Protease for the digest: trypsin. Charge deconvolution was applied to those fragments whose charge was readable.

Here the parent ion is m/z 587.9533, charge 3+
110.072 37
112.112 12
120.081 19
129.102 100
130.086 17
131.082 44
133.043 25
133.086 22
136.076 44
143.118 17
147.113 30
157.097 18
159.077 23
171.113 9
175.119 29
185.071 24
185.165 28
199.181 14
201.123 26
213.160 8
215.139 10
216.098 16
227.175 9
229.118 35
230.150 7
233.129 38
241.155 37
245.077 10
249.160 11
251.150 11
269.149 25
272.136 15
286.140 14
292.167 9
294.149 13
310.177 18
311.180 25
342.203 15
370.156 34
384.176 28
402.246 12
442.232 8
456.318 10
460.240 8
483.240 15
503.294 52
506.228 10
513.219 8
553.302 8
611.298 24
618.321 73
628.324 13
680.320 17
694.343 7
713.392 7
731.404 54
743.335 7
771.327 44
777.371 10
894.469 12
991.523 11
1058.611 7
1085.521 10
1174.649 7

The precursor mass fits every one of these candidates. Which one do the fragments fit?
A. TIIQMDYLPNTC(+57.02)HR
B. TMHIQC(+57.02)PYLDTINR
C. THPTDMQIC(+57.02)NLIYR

TMHIQC(+57.02)PYLDTINR, candidate B.

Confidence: almost certain
Peak labels: 110.07 (imm H), 133.04 (imm C(cam)), 136.08 (imm Y), 175.12 (y1), 272.14 (y2-NH3), 370.16 (b3), 402.25 (y3), 483.24 (b4), 503.29 (y4), 611.30 (b5), 618.32 (y5), 713.39 (y6-H2O), 731.40 (y6), 743.34 (a6), 771.33 (b6), 894.47 (y7), 991.52 (y8)